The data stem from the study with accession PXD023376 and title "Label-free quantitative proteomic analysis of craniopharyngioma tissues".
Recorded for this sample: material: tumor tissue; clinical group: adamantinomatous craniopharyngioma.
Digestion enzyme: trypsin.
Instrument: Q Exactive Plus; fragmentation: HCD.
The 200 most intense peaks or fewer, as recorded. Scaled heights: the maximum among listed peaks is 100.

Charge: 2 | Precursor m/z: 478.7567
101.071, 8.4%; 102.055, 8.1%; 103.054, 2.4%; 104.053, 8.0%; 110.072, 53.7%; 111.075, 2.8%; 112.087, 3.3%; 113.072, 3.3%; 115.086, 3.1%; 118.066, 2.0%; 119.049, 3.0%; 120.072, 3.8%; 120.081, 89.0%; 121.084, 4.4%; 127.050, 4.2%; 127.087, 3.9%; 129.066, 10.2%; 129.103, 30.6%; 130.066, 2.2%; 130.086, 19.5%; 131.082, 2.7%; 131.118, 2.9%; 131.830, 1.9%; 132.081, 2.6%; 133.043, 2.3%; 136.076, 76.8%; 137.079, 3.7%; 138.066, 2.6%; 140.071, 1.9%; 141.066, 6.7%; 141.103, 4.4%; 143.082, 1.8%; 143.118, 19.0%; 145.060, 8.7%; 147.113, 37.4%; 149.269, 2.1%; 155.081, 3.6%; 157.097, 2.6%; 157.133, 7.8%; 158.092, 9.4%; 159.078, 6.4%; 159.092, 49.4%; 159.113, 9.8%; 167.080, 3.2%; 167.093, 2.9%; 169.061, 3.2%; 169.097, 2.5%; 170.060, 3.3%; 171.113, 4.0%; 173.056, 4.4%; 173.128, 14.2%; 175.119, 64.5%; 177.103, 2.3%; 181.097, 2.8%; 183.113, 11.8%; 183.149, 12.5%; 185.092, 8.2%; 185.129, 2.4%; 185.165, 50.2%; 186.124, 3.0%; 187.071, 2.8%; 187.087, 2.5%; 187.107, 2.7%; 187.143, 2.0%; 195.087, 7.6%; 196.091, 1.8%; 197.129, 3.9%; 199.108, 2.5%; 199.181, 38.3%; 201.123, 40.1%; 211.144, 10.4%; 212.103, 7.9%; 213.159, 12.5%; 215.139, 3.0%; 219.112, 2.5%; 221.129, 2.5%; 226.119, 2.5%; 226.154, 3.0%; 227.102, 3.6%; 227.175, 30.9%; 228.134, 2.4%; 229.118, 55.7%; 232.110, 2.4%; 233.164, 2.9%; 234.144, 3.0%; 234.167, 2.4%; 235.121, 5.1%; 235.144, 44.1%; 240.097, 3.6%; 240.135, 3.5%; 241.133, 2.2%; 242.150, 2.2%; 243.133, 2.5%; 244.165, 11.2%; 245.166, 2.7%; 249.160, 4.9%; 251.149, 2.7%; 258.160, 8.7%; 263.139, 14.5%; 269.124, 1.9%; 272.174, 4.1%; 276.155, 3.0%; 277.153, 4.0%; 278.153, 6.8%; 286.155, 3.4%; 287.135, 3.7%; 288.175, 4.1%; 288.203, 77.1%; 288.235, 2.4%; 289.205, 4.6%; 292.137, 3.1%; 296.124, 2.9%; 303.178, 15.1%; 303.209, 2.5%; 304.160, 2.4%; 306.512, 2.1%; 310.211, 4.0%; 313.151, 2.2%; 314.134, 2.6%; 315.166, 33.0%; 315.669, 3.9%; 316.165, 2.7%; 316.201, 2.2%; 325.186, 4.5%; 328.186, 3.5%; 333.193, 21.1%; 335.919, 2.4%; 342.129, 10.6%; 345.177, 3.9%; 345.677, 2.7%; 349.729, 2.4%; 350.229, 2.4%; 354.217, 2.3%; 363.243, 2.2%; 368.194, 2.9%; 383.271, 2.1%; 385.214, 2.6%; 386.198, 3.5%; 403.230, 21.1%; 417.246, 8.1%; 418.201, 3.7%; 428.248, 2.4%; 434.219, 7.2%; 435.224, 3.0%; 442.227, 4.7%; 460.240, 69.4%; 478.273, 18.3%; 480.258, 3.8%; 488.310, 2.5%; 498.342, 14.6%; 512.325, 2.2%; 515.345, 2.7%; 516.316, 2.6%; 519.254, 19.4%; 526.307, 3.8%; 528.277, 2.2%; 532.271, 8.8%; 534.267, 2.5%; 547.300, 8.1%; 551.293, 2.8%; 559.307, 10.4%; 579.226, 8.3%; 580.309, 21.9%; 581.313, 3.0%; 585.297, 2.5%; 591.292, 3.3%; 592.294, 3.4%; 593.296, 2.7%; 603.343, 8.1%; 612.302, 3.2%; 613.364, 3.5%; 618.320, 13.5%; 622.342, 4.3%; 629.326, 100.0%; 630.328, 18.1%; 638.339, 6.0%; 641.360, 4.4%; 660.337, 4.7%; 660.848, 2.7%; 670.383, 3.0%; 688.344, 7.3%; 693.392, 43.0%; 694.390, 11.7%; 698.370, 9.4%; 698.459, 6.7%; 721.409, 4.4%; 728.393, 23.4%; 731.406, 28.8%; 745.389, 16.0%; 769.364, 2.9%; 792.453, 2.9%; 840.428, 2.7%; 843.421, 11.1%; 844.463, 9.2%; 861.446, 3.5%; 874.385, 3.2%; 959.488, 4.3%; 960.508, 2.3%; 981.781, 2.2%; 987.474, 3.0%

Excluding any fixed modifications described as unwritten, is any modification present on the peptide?
No, none to report.

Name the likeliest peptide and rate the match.
LDVPEDLR (prob. 0.99)

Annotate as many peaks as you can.
629.326 y5, 288.203 y2, 175.119 y1, 229.118 b2, 201.123 a2, 315.166 y5++, 728.393 y6, 403.230 y3, 630.328 y5 M+1, 843.421 y7, 342.129 int(PED), 158.092 y1-NH3, 532.271 y4, 102.055 Imm-E, 289.205 y2 M+1, 315.669 y5++ M+1, 328.186 b3, 112.087 Imm-R-NH3, 612.302 y5-NH3

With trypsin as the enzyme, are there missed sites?
Count: 0.